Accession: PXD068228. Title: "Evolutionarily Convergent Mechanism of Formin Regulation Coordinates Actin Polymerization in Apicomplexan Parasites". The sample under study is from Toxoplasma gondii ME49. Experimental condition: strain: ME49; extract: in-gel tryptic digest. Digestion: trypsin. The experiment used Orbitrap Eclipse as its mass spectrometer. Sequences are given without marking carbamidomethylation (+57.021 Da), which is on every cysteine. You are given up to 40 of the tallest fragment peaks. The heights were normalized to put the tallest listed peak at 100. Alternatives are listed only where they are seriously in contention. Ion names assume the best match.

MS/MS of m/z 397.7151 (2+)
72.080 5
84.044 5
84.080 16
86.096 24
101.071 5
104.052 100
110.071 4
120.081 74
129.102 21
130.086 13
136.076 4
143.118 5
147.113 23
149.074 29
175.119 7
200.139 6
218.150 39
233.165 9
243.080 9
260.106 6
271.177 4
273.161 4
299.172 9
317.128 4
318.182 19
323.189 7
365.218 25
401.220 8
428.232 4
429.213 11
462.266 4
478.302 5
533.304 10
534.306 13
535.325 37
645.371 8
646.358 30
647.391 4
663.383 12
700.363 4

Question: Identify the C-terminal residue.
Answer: Lysine, written K.

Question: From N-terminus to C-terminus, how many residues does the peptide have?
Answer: Length: 7 residues.

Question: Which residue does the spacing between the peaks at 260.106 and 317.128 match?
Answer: With a residue mass of 57.021, glycine (G) matches the gap of 57.022.

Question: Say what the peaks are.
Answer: {"147.11": "y1", "218.15": "y2", "365.22": "y3", "478.30": "y4", "535.33": "y5", "663.38": "y6", "260.11": "b2", "317.13": "b3", "129.10": "y1-H2O", "130.09": "y1-NH3", "200.14": "y2-H2O", "646.36": "y6-NH3", "243.08": "b2-NH3", "299.17": "int(QGL)", "318.18": "int(GLF)", "84.04": "immonium Q-NH3", "84.08": "immonium K-NH3", "86.10": "immonium L/I", "101.07": "immonium Q", "104.05": "immonium M", "120.08": "immonium F"}

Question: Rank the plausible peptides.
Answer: MQGLFAK
Reliability: firm

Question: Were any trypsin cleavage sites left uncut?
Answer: No, none.